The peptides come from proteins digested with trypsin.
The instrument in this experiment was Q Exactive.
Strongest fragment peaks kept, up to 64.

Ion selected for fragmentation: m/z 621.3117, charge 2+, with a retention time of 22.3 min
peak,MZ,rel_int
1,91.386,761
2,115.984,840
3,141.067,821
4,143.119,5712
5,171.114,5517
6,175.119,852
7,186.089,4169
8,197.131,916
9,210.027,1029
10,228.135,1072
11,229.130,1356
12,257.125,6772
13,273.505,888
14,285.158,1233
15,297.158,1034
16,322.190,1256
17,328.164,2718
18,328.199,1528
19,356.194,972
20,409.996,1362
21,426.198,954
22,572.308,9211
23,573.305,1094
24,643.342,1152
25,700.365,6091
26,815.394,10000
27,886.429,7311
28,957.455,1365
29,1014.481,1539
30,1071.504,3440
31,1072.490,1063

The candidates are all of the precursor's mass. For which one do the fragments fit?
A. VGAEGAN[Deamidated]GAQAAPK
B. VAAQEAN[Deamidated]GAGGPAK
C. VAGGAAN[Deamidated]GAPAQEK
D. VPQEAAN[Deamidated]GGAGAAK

Answer: C
Matched b and y ion counts: 2 for A, 2 for B, 12 for C and 1 for D.

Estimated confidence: 0.99
Assigned peaks:
- a2, 143.12
- b2, 171.11
- int. AGG, 186.09
- b3, 228.14
- int. AGGA, 257.13
- b4, 285.16
- int. PAQ, 297.16
- a5, 328.20
- b5, 356.19
- int. PAQE, 426.20
- y5, 572.31
- y6, 643.34
- y7, 700.37
- y8, 815.39
- y9, 886.43
- y10, 957.46
- y11, 1014.48
- y12, 1071.50